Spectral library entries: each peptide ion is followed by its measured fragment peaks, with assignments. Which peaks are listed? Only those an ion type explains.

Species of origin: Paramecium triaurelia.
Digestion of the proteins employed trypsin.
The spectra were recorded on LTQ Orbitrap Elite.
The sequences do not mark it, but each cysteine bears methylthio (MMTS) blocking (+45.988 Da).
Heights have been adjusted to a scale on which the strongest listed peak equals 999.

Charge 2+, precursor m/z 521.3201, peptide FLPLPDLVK
[120.080, 323] <immonium F>
[147.112, 29] <y1>
[183.149, 286] <internal LP-CO>
[211.144, 189] <internal LP>
[233.165, 675] <a2>
[246.182, 20] <y2>
[261.160, 148] <b2>
[286.176, 26] <y5++>
[326.171, 114] <internal LPD>
[359.266, 56] <y3>
[391.245, 505] <y7++>
[423.225, 48] <internal PLPD>
[425.240, 103] <internal PDLV>
[447.787, 13] <y8++>
[536.309, 100] <internal PLPDL>
[553.335, 17] <y5-H2O>
[571.346, 999] <y5>
[635.378, 108] <internal PLPDLV>
[684.431, 120] <y6>
[763.477, 15] <y7-H2O>
[781.484, 982] <y7>
Confidence: 99%

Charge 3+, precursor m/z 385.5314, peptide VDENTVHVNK
[102.054, 76] <immonium E>
[110.070, 127] <immonium H>
[129.101, 317] <y1-H2O>
[147.112, 231] <y1>
[215.104, 281] <b2>
[217.081, 999] <internal DE-CO>
[237.134, 212] <internal VH>
[245.076, 660] <internal DE>
[249.144, 79] <y4++>
[261.155, 559] <y2>
[336.200, 65] <internal VHV>
[349.202, 77] <y6++>
[351.175, 81] <internal HVN>
[360.220, 415] <y3>
[397.218, 94] <y7-H2O++>
[397.713, 106] <y7-NH3++>
[406.226, 344] <y7++>
[437.251, 81] <internal TVHV>
[452.227, 155] <internal NTVH>
[460.168, 195] <internal DENT>
[461.741, 578] <y8-H2O++>
[470.748, 248] <y8++>
[480.253, 89] <y4-NH3>
[497.283, 938] <y4>
[519.749, 369] <y9-NH3++>
[528.260, 995] <y9++>
[541.225, 133] <b5-H2O>
[559.237, 65] <b5>
[596.349, 510] <y5>
[697.392, 569] <y6>
[777.366, 104] <b7-H2O>
[794.408, 279] <y7-NH3>
[811.443, 736] <y7>
Confidence: 99%

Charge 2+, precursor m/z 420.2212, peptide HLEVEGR
[102.055, 20] <immonium E>
[110.072, 924] <immonium H>
[158.093, 36] <y1-NH3>
[175.119, 80] <y1>
[223.155, 692] <a2>
[232.141, 222] <y2>
[251.150, 558] <b2>
[344.155, 22] <y3-NH3>
[362.183, 98] <b3-H2O>
[380.193, 59] <b3>
[460.252, 174] <y4>
[479.263, 38] <b4>
[571.285, 78] <y5-H2O>
[589.295, 999] <y5>
[608.306, 48] <b5>
[702.379, 860] <y6>
Confidence: 99%

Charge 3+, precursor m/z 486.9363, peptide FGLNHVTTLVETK
[110.070, 45] <immonium H>
[120.080, 995] <immonium F>
[129.101, 52] <y1-H2O>
[147.112, 65] <y1>
[177.101, 71] <a2>
[205.097, 82] <b2>
[230.149, 39] <y2-H2O>
[248.160, 260] <y2>
[285.144, 54] <b5++>
[359.192, 89] <y3-H2O>
[377.202, 115] <y3>
[422.213, 70] <internal GLNH>
[476.271, 148] <y4>
[514.293, 164] <y9++>
[541.287, 56] <a5>
[569.284, 140] <b5>
[571.315, 155] <y10++>
[589.357, 79] <y5>
[627.856, 123] <y11++>
[647.358, 175] <y12-H2O++>
[656.367, 999] <y12++>
[690.403, 113] <y6>
[791.451, 375] <y7>
[890.520, 150] <y8>
Confidence: 99%

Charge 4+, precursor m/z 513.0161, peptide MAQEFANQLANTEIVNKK
[101.070, 128] <immonium Q>
[104.052, 109] <immonium M>
[120.080, 445] <immonium F>
[147.112, 71] <y1>
[175.089, 135] <a2>
[200.103, 88] <internal AQ>
[203.085, 119] <b2>
[258.107, 135] <internal QE>
[269.122, 36] <internal ANT-H2O>
[287.133, 41] <internal ANT>
[299.174, 21] <internal LAN>
[301.204, 43] <y5++>
[314.145, 26] <internal ANQ>
[331.142, 258] <b3>
[372.224, 31] <y3-NH3>
[405.177, 105] <internal QEF>
[427.229, 31] <internal ANQL>
[432.192, 69] <a4>
[460.185, 477] <b4>
[464.262, 124] <y8-H2O++>
[473.270, 379] <y8++>
[476.213, 70] <internal AQEF>
[488.319, 280] <y4>
[499.781, 235] <y9-H2O++>
[508.790, 999] <y9++>
[556.323, 36] <y10-H2O++>
[556.822, 51] <y10-NH3++>
[565.332, 545] <y10++>
[579.258, 112] <a5>
[590.228, 68] <b5-NH3>
[601.401, 354] <y5>
[607.253, 339] <b5>
[620.851, 306] <y11-NH3++>
[629.362, 127] <y11++>
[686.384, 205] <y12++>
[713.385, 112] <y13-NH3++>
[721.898, 66] <y13++>
[730.446, 248] <y6>
[792.338, 52] <b7>
[831.494, 302] <y7>
[903.367, 91] <b8-NH3>
[920.392, 54] <b8>
[928.517, 91] <y8-NH3>
[945.538, 312] <y8>
[999.551, 68] <y9-NH3>
[1016.575, 324] <y9>
[1129.664, 98] <y10>
Confidence: 99%

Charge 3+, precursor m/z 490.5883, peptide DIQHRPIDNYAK
[110.071, 51] <immonium H>
[129.101, 218] <y1-H2O>
[130.086, 145] <y1-NH3>
[136.076, 205] <immonium Y>
[147.113, 238] <y1>
[201.123, 999] <a2>
[218.151, 109] <y2>
[294.167, 18] <internal HR>
[325.672, 28] <b5++>
[357.177, 31] <b3>
[410.712, 25] <y7++>
[495.257, 68] <y4>
[545.277, 122] <b9++>
[557.294, 173] <y9++>
[610.287, 40] <y5>
[612.810, 185] <y10-NH3++>
[621.323, 248] <y10++>
[626.808, 63] <b10++>
[650.340, 45] <b5>
[747.393, 41] <b6>
[820.423, 98] <y7>
[1089.545, 55] <b9>
Confidence: 99%